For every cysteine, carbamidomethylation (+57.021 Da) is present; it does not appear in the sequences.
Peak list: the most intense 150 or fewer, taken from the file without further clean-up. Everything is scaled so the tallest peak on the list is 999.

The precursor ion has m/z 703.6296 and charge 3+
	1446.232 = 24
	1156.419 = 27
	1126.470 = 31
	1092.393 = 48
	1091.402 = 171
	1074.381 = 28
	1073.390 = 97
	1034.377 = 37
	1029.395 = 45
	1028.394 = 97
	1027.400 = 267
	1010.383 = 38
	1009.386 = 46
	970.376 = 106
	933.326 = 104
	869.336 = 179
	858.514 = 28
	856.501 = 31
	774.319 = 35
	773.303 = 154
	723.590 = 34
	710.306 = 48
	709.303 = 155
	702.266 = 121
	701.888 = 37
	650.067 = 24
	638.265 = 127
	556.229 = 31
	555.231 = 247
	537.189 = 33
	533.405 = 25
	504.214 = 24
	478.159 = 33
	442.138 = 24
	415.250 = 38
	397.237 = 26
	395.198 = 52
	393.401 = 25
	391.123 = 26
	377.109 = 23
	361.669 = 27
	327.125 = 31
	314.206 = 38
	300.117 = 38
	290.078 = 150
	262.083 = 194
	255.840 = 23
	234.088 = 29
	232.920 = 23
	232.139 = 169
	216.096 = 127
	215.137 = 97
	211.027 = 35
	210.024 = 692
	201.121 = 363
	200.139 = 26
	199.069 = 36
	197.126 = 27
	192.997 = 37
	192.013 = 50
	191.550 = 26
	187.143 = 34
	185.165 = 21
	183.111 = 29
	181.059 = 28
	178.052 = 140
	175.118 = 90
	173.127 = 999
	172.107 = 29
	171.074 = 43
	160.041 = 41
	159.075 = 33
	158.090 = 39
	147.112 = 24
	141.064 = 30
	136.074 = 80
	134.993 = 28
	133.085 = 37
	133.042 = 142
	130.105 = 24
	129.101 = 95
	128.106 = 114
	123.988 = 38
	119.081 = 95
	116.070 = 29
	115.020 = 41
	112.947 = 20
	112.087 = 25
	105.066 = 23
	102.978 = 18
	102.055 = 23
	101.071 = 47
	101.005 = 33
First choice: SILTCESQVGTCAM(ox)CYGR - firm
Formula: C83H137N25O31S4 | Monoisotopic mass: 2107.8795 Da | Precursor mass error: -5.9 ppm | Explained intensity: 56% | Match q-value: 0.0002 | Protein's organism: Streptomyces coelicolor | Neutral mass: 2107.867 Da
Fragment ions:
101.071,immonium Q
102.055,immonium E
112.087,immonium R-NH3
133.042,immonium C(cam)
136.074,immonium Y
158.090,y1-NH3
173.127,a2
175.118,y1
183.111,b2-H2O
201.121,b2
232.139,y2
314.206,b3
377.109,CES internal
391.123,TCE internal
395.198,y3
397.237,b4-H2O
415.250,b4
478.159,TCES internal
537.189,y9-H2O 2+
555.231,y4
556.229,y4 13C
638.265,y5-CH4SO
709.303,y6-CH4SO
710.306,y6-CH4SO 13C
773.303,y6
869.336,y7-CH4SO
933.326,y7
970.376,y8-CH4SO
1027.400,y9-CH4SO
1028.394,y9-CH4SO 13C
1029.395,y9-CH4SO 13C2
1034.377,y8
1073.390,y9-H2O
1091.402,y9
1126.470,y10-CH4SO

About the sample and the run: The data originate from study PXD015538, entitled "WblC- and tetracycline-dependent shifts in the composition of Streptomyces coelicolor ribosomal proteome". Species: Streptomyces coelicolor A3(2). The peptides come from proteins digested with trypsin. Measured on Q Exactive (HCD).